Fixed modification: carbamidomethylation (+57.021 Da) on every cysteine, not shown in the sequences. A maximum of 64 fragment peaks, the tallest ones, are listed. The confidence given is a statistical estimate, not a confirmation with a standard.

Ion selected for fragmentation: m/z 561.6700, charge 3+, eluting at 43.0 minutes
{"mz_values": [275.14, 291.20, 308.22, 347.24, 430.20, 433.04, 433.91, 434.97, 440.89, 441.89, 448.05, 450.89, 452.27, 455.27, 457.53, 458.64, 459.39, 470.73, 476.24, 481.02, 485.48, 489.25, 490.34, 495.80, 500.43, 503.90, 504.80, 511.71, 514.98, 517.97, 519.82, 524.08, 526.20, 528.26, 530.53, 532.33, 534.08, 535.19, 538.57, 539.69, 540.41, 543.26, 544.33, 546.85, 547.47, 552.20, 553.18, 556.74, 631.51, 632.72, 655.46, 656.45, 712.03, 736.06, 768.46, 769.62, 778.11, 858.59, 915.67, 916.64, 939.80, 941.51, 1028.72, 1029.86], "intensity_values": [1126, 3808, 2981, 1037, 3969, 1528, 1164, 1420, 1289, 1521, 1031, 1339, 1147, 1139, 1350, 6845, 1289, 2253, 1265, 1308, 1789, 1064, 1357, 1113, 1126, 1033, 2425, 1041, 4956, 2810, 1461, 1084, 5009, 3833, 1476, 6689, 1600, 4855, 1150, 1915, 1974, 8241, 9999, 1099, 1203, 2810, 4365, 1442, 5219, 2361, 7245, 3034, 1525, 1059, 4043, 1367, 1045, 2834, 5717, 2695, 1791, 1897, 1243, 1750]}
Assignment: RGDQVVLGGGIVGKVTK, probability 99%
Modified residues: none
Molecular formula: C73H131N23O22
Theoretical neutral mass: 1681.9839 Da
Precursor error: +2.5 ppm
Share of listed intensity explained: 38%
Cleavages seen: 7 of 16
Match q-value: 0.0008
Precursor neutral mass: 1681.988 Da
Residues the ladder does not order: R1-V6, G10-I11, G13-K14, V15-K17
Explained peaks:
347.24 → y3
532.33 → y5
631.51 → y6
858.59 → y9
430.20 → y9++
915.67 → y10
458.64 → y10++
1028.72 → y11
514.98 → y11++
655.46 → b6
768.46 → b7
441.89 → b9++
517.97 → b11-H2O++
656.45 → b6 isotope
769.62 → b7 isotope
916.64 → y10 isotope

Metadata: Protease: trypsin. The mass spectrometer used for acquisition was LTQ Orbitrap Elite. Expect fragment mass errors of up to 0.5 m/z.